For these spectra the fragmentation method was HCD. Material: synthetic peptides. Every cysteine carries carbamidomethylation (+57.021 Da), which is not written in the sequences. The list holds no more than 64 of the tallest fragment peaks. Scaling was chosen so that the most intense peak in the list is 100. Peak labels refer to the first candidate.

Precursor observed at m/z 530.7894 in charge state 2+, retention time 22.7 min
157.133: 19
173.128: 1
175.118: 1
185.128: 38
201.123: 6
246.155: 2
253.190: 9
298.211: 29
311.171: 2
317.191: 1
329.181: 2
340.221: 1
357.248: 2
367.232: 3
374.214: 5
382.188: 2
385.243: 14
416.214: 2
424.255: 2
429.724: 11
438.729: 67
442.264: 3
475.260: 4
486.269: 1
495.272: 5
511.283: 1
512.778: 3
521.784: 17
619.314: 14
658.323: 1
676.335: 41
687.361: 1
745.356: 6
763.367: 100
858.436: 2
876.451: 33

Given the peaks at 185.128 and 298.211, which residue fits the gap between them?
Taking the difference yields 113.083, in agreement with leucine or isoleucine (L/I), residue mass 113.084.

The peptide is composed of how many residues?
12 amino acid residues.

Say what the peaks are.
157.133: a2, 173.128: int. IS-CO, 175.118: y1, 185.128: b2, 201.123: int. IS, 246.155: y2, 298.211: b3, 317.191: y3, 357.248: a4, 367.232: b4-H2O, 374.214: y4, 382.188: y9++, 385.243: b4, 424.255: b5-H2O, 429.724: y10-H2O++, 438.729: y10++, 442.264: b5, 475.260: y5, 486.269: y11-H2O++, 495.272: y11++, 511.283: b6-H2O, 521.784: prec-H2O++, 619.314: y7, 658.323: y8-H2O, 676.335: y8, 687.361: b8, 745.356: y9-H2O, 763.367: y9, 858.436: y10-H2O, 876.451: y10

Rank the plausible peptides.
ALISGSGTGAAR 0.99

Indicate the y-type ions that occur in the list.
y1, y2, y3, y4, y5, y7, y8, y9, y10 and y11.

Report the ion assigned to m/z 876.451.
Assignment for m/z 876.451: y10, i.e. the last 10 residues (ISGSGTGAAR), charge 1+.

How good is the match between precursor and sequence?
Against the calculated m/z of 530.7909, the error is -2.8 ppm.

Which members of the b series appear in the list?
b2, b3, b4, b5 and b8.